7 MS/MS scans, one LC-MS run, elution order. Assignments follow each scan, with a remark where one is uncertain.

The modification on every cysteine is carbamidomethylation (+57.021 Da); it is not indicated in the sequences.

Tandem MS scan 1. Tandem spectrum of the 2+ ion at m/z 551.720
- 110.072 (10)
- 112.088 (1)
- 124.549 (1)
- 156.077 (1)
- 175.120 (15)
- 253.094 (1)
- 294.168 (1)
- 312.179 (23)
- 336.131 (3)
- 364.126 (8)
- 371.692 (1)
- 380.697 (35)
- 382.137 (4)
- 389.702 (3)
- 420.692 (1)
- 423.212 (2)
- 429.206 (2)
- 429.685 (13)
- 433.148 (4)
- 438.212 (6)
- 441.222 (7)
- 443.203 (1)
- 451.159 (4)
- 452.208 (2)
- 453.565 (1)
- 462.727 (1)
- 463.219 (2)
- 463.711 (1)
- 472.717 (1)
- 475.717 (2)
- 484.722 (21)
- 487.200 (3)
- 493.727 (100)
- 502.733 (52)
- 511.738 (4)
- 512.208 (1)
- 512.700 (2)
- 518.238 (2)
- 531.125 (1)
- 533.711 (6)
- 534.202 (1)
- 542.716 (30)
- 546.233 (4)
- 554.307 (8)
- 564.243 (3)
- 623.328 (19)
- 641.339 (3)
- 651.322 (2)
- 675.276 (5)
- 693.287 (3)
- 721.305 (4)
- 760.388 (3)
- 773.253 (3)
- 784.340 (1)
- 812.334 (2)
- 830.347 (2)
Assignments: 175.12 = y1, 312.18 = y2, 441.22 = y3, 554.31 = y4, 721.31 = y5, 429.69 = y6++, 487.20 = y7++, 382.14 = b3, 294.17 = y2-H2O, 423.21 = y3-H2O, 623.33 = y5-H3PO4, 760.39 = y6-H3PO4, 380.70 = y6-H3PO4++, 438.21 = y7-H3PO4++, 364.13 = b3-H2O, 451.16 = b4-H3PO4, 531.13 = b4-H2O, 564.24 = b5-H3PO4, 693.29 = b6-H3PO4, 773.25 = b6-H2O, 830.35 = b7-H3PO4, 502.73 = prec-H3PO4++, 542.72 = prec-H2O++, 253.09 = internal DH, 110.07 = imm(H), 112.09 = imm(R-NH3)
Putative peptide: EDHS[Phospho]LEHR
How sure: 99%
Molecular formula: C41H64N15O19P
Neutral mass: 1101.425 Da

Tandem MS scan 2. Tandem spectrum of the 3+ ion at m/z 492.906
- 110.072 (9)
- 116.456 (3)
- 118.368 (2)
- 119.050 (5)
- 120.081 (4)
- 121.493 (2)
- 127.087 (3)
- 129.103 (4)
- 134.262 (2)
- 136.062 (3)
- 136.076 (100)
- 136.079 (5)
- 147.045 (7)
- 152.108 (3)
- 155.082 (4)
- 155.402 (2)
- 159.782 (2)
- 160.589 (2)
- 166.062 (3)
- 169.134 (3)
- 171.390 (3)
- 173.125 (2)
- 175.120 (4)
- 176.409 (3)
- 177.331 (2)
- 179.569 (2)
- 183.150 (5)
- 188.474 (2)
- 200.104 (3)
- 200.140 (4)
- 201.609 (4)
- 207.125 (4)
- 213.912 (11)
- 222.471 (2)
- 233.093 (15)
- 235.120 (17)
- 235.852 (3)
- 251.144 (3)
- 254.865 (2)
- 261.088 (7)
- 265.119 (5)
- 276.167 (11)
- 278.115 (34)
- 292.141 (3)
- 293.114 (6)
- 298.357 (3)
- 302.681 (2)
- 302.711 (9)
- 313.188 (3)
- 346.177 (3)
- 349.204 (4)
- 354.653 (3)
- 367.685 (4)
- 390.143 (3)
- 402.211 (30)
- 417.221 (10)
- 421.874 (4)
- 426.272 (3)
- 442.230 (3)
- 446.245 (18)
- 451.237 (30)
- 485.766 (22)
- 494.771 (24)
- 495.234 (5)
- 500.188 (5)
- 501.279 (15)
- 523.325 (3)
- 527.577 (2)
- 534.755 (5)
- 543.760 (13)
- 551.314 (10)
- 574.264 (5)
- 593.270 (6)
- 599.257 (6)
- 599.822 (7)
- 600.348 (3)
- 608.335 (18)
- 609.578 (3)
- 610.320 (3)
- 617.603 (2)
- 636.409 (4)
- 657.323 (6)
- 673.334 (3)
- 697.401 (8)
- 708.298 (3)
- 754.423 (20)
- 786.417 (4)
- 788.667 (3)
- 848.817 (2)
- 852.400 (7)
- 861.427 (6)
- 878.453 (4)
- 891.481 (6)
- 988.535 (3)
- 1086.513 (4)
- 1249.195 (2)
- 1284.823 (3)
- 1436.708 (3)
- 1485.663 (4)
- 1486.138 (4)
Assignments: 175.12 = y1, 276.17 = y2, 500.19 = y4, 599.26 = y5, 852.40 = y8, 495.23 = y9++, 1086.51 = y10, 543.76 = y10++, 657.32 = y12++, 278.12 = b2, 878.45 = b8, 402.21 = y4-H3PO4, 201.61 = y4-H3PO4++, 501.28 = y5-H3PO4, 251.14 = y5-H3PO4++, 600.35 = y6-H3PO4, 697.40 = y7-H3PO4, 349.20 = y7-H3PO4++, 754.42 = y8-H3PO4, 891.48 = y9-H3PO4, 446.25 = y9-H3PO4++, 988.54 = y10-H3PO4, 494.77 = y10-H3PO4++, 534.76 = y10-H2O++, 551.31 = y11-H3PO4++, 608.34 = y12-H3PO4++, 261.09 = b2-NH3, 861.43 = b8-NH3, 127.09 = internal GP-CO, 155.08 = internal GP, 207.13 = internal PH-CO, 235.12 = internal PH, 292.14 = internal PHG, 110.07 = imm(H), 136.08 = imm(Y)
Putative peptide: YNIPHGPVVGS[Phospho]TR
How sure: 98%
Molecular formula: C62H98N19O21P
Neutral mass: 1475.696 Da

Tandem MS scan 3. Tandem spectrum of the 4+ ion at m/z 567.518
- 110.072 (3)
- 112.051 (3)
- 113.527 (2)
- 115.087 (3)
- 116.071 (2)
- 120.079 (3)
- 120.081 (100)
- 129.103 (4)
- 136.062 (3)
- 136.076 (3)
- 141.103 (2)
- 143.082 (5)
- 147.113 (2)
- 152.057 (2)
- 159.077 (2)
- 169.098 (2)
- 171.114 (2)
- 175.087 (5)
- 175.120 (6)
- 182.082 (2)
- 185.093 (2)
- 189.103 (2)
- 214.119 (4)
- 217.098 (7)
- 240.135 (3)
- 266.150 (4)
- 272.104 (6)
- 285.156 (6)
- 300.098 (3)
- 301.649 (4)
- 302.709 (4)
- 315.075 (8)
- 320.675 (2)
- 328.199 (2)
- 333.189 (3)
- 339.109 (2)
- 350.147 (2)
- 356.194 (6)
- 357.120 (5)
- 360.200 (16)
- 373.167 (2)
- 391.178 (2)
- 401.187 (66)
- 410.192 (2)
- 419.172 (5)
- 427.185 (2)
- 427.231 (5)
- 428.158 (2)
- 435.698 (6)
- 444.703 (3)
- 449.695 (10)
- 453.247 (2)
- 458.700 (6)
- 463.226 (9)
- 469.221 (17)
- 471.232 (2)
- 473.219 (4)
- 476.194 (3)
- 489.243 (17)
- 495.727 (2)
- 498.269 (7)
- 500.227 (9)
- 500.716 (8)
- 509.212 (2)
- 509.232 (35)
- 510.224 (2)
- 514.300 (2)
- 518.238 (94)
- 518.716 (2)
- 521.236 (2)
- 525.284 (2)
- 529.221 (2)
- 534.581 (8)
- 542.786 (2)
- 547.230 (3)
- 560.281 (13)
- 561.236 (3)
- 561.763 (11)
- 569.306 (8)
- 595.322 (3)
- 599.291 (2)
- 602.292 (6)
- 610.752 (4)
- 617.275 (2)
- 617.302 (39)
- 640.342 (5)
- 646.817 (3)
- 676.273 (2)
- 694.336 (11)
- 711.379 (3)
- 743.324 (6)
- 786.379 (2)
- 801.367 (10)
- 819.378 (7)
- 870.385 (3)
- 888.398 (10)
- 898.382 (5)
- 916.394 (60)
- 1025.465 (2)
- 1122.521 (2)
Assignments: 175.12 = y1, 333.19 = y3, 602.29 = y6, 301.65 = y6++, 610.75 = y12++, 743.32 = y15++, 143.08 = b2, 214.12 = b3, 285.16 = b4, 356.19 = b5, 427.23 = b6, 498.27 = b7, 569.31 = b8, 640.34 = b9, 711.38 = b10, 1025.47 = y11-H3PO4, 1122.52 = y12-H3PO4, 561.76 = y12-H3PO4++, 694.34 = y15-H3PO4++, 115.09 = a2, 328.20 = a5
Putative peptide: AAAAAAAAAAAPPAPPEGAS[Phospho]PGDSAR
How sure: 90%
Molecular formula: C92H148N29O36P
Neutral mass: 2266.043 Da

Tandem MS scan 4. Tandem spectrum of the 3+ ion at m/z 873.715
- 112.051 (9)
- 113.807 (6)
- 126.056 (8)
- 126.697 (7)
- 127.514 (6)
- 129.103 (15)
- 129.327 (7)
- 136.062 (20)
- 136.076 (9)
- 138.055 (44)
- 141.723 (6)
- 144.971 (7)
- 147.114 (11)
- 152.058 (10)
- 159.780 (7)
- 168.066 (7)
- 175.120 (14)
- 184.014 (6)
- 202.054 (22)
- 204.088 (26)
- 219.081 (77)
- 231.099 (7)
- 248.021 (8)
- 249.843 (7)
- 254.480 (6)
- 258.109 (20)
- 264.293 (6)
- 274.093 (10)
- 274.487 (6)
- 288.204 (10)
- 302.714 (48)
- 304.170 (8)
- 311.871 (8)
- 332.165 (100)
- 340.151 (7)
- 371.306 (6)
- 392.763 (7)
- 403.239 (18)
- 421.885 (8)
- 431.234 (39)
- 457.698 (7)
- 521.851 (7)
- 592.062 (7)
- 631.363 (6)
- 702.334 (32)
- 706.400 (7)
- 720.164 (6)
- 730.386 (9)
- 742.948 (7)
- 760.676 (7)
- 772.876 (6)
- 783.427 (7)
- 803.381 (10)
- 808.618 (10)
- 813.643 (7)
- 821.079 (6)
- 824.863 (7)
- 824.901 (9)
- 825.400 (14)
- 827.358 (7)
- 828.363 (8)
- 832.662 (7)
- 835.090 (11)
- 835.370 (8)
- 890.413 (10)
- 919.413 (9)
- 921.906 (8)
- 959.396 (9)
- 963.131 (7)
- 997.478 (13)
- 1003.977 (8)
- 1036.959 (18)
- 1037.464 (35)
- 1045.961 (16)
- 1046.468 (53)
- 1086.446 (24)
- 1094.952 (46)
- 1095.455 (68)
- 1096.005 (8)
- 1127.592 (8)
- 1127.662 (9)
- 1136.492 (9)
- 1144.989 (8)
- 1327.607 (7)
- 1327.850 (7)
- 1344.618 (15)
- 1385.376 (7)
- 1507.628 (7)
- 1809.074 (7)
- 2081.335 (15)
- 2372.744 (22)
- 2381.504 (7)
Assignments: 147.11 = y1, 702.33 = y6, 803.38 = y7, 890.41 = y8, 1344.62 = y12, 919.41 = y16++, 1094.95 = y19++, 219.08 = b2, 332.17 = b3, 431.23 = b4, 959.40 = b17++, 129.10 = y1-H2O, 1327.61 = y12-NH3, 1507.63 = y13-H2O, 1045.96 = y19-H3PO4++, 1086.45 = y19-NH3++, 304.17 = a3, 403.24 = a4, 1095.46 = y19++ isotope
Putative peptide: AM[Oxidation]IVPSS[Phospho]PSKT[Phospho]PEEVSTPAEEEK
How sure: 65%
Other possibilities: AM[Oxidation]IVPSSPS[Phospho]KT[Phospho]PEEVSTPAEEEK (10%); AM[Oxidation]IVPSS[Phospho]PS[Phospho]KTPEEVSTPAEEEK (10%); AM[Oxidation]IVPS[Phospho]SPSKT[Phospho]PEEVSTPAEEEK (5%)
Neutral mass: 2618.123 Da

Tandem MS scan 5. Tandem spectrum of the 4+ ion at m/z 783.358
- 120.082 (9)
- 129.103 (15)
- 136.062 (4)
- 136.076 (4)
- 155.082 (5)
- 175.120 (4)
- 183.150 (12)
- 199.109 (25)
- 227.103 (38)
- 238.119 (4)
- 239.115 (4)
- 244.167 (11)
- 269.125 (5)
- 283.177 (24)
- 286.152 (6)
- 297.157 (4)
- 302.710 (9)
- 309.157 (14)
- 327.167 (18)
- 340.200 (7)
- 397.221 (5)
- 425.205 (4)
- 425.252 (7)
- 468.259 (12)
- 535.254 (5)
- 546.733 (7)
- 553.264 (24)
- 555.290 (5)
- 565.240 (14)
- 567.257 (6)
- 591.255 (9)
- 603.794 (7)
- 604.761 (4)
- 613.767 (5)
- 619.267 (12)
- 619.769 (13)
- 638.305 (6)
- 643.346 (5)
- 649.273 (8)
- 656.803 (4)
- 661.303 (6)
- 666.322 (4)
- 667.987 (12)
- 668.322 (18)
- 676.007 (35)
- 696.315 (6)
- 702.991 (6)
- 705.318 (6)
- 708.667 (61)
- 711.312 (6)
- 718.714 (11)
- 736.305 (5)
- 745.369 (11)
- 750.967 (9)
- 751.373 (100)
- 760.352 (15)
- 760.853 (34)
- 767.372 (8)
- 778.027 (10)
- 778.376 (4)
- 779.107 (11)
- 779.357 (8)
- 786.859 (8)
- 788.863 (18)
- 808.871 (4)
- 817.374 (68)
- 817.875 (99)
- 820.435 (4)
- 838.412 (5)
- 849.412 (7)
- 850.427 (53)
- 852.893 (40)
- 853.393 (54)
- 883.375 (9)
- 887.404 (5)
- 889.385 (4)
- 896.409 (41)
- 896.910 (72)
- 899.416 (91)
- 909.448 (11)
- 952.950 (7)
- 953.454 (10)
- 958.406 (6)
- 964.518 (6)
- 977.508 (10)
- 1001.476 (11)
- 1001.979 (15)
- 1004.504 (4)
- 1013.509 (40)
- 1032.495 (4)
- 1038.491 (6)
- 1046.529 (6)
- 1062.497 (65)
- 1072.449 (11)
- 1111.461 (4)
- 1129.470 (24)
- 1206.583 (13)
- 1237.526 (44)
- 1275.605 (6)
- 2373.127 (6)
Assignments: 175.12 = y1, 567.26 = y5, 711.31 = y7, 1237.53 = y15, 619.27 = y15++, 760.35 = y18++, 788.86 = y19++, 817.37 = y20++, 852.89 = y21++, 896.41 = y22++, 952.95 = y23++, 1001.48 = y24++, 667.99 = y24+++, 286.15 = b2, 958.41 = b8, 1072.45 = b9, 1129.47 = b10, 565.24 = b10++, 613.77 = b11++, 887.40 = y22-H2O++, 269.13 = b2-NH3, 468.26 = b4-H3PO4, 649.27 = b5-H2O, 736.31 = b6-H2O, 883.38 = b7-H2O, 1111.46 = b10-H2O, 604.76 = b11-H2O++, 661.30 = b12-H2O++, 705.32 = b13-NH3++, 779.11 = prec-NH3++++, 283.18 = internal PGK, 340.20 = internal GPGK, 120.08 = imm(F), 619.77 = y15++ isotope, 668.32 = y24+++ isotope, 779.36 = prec-NH3++++ isotope, 817.88 = y20++ isotope, 853.39 = y21++ isotope, 896.91 = y22++ isotope, 953.45 = y23++ isotope, 1001.98 = y24++ isotope
Putative peptide: RES[Phospho]LTSFGNGPLSAGGPGKPGGGGGGSGSSSMSR
How sure: 85%
Other possibilities: none of these (15%)
Molecular formula: C123H201N42O50PS
Neutral mass: 3129.403 Da

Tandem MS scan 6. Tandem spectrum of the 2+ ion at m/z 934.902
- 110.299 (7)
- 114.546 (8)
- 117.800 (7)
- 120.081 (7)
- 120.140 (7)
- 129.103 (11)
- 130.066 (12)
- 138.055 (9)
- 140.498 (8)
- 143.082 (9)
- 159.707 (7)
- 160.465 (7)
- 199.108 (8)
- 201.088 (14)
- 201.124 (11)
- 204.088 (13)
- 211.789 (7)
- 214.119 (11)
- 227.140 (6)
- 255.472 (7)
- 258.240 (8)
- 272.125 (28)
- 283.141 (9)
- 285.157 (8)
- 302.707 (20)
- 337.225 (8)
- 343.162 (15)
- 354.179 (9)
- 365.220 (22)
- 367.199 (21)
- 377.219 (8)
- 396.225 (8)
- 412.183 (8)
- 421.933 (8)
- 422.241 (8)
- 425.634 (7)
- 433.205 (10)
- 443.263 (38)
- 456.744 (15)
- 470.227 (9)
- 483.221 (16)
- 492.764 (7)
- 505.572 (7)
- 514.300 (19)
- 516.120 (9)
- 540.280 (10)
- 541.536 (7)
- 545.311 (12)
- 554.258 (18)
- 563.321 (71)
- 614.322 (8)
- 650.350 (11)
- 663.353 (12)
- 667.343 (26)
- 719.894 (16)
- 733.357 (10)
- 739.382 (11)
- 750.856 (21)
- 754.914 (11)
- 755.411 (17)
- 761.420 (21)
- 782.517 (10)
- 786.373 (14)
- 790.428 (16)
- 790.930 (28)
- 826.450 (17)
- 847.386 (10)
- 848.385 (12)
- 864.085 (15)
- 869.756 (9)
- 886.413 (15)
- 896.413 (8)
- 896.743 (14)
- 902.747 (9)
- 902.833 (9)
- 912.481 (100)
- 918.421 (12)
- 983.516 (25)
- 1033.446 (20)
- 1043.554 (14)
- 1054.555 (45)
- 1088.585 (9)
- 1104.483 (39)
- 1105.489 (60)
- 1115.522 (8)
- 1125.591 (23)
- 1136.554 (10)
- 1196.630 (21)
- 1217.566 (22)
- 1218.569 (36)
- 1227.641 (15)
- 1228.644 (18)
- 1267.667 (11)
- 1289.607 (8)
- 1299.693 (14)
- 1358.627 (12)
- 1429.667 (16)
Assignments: 433.21 = y3, 847.39 = y7, 918.42 = y8, 1033.45 = y9, 1104.48 = y10, 1217.57 = y11, 201.09 = b2, 272.13 = b3, 343.16 = b4, 483.22 = b6-H3PO4, 554.26 = b7-H3PO4, 667.34 = b8-H3PO4
Putative peptide: AEAAAS[Phospho]ALADADADLEER
How sure: 99%
Molecular formula: C72H118N21O35P
Neutral mass: 1867.789 Da

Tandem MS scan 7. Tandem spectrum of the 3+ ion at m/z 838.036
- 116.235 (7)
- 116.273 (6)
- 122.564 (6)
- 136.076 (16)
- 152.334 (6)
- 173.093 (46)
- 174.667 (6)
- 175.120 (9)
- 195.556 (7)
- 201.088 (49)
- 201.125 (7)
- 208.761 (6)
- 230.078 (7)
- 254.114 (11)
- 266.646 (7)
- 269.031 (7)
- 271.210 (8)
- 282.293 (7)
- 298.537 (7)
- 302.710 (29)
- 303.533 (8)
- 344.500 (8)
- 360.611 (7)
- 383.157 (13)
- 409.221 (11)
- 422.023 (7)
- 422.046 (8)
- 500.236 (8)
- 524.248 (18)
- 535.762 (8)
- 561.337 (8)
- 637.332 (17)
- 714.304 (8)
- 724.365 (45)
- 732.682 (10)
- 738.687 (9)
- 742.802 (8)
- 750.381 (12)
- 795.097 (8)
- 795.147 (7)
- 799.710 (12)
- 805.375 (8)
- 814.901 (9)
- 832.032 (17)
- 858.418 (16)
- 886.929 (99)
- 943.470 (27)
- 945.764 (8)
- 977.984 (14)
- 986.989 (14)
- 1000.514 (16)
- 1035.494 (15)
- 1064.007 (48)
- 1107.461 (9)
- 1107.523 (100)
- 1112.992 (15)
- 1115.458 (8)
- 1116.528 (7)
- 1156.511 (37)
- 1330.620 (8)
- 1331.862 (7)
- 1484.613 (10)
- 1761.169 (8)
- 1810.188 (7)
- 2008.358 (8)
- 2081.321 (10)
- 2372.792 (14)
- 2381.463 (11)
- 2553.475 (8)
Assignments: 175.12 = y1, 409.22 = y3, 524.25 = y4, 637.33 = y5, 724.37 = y6, 1000.51 = y8, 750.38 = y12++, 814.90 = y13++, 858.42 = y14++, 886.93 = y15++, 943.47 = y16++, 1112.99 = y19++, 1156.51 = y20++, 201.09 = b2, 254.11 = y4-NH3++, 977.98 = y17-H3PO4++, 1035.49 = y18-H3PO4++, 1064.01 = y19-H3PO4++, 1107.52 = y20-H3PO4++, 173.09 = a2, 805.38 = prec-H3PO4+++, 832.03 = prec-H2O+++, 201.13 = internal SI, 136.08 = imm(Y)
Putative peptide: AESGDS[Phospho]LGSEDRDLLYSIDAYR
How sure: 99%
Molecular formula: C102H159N28O44P
Neutral mass: 2511.086 Da

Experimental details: Organism of origin: Homo sapiens. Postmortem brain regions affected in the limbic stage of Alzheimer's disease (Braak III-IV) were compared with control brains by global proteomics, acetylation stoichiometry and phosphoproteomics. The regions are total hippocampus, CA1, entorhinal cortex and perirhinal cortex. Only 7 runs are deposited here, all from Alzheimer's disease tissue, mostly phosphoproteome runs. Cryostat sections lysed in SDS/DTT, alkylated, ethanol precipitated; lysines chemically acetylated with NAS-d3 for global/acetylome, or Fe(III)-IMAC phosphopeptide enrichment; tryptic digestion; nanoLC C18 on Q Exactive HF-X, top20 or top15 DDA. Sample details: material: brain tissue, perirhinal cortex; clinical group: Alzheimer's disease (Braak stage III-IV); extract: Fe(III)-IMAC phosphopeptide enrichment. Proteins were proteolysed with trypsin. Fragmentation technique: HCD.